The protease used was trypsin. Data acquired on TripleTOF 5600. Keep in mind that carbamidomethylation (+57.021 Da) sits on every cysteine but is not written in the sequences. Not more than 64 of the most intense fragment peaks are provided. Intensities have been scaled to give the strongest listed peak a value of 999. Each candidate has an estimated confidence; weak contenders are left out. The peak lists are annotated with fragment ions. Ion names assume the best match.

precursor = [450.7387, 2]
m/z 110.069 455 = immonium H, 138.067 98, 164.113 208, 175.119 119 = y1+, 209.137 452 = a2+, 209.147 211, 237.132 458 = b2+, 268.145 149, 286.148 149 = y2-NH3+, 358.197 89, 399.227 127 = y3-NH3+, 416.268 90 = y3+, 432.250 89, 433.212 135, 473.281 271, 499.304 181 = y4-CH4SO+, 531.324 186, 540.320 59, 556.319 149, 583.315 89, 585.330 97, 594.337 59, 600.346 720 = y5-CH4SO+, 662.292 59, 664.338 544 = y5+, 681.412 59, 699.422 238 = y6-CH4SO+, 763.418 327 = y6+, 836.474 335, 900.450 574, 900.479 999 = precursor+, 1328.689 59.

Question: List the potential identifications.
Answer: HVTM(ox)LQR
Assignment confidence: 99%
Also possible: none

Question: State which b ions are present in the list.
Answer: b2.